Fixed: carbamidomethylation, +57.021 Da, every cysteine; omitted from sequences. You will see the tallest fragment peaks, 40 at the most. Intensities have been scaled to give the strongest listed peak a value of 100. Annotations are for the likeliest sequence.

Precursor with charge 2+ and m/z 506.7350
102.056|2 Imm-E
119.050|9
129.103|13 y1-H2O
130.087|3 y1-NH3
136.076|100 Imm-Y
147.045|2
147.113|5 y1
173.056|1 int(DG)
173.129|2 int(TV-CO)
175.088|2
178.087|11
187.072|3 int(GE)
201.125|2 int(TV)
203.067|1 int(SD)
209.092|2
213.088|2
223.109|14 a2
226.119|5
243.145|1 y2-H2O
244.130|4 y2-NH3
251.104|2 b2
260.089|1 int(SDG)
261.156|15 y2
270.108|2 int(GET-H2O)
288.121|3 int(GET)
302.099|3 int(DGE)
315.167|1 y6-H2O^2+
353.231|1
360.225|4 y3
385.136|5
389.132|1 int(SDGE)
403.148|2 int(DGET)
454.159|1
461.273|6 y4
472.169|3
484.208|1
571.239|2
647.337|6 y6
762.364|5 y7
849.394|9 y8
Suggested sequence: YSDGETVNK (0.99)
PTMs: none; Chemical formula: C42H65N11O18; Calculated monoisotopic mass: 1011.4509 Da; Bond coverage: 7 of 8; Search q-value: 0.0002; Source protein: Large ribosomal subunit protein uL15 (rplO, A0AA87NP19); Residues whose order the peaks leave open: G4-E5

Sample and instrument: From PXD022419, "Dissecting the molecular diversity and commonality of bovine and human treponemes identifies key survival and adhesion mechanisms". Sample details: organism: Treponema sp. T19; material: cell pellet. The protease used was trypsin. Instrument: Q Exactive.